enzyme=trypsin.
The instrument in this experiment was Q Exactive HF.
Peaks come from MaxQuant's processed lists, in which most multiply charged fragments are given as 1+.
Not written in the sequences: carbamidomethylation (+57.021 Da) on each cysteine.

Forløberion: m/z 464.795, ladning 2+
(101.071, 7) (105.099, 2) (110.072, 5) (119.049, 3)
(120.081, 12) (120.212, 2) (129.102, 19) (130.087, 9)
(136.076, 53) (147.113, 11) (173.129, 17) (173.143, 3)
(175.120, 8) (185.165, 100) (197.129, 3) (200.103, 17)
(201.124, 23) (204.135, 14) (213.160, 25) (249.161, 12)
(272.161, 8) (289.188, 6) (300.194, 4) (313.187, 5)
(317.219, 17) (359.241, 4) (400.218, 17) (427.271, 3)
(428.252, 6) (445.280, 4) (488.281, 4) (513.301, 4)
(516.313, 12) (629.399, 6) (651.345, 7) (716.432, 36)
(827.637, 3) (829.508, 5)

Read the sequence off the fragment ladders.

With m/z 464.795 and charge 2+, the precursor has a neutral mass of 927.575 Da.

y-ion ladder, read starting at the C-terminus, from H2O plus a proton (19.018):
y1 147.113: +128.095 = K
y2 204.135: +57.022 = G
y3 317.219: +113.084 = L/I
y4 445.280: +128.061 = Q
y5 516.313: +71.033 = A
y6 629.399: +113.086 = L/I
y7 716.432: +87.033 = S
y8 829.508: +113.076 = L/I
MH+ - last y ion: 99.07 = V

From the N-terminus, the b series, with one proton (1.007) as its origin:
b2 213.160: +212.153 = a gap, perhaps L/I + V
b3 300.194: +87.034 = S

The peptide VLSLAQIGK is the match, with a theoretical mass of 927.575 Da. Telling L from I takes more than these masses.

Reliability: 99%
Peak assignments: 101.071 [immonium Q]; 129.102 [y1-H2O]; 130.087 [y1-NH3]; 147.113 [y1]; 173.129 [internal-LS-CO]; 185.165 [a2]; 200.103 [internal-AQ]; 201.124 [internal-LS]; 204.135 [y2]; 213.160 [b2]; 272.161 [internal-SLA]; 300.194 [b3]; 313.187 [internal-LAQ]; 317.219 [y3]; 400.218 [internal-SLAQ]; 428.252 [y4-NH3]; 445.280 [y4]; 516.313 [y5]; 629.399 [y6]; 716.432 [y7]; 829.508 [y8]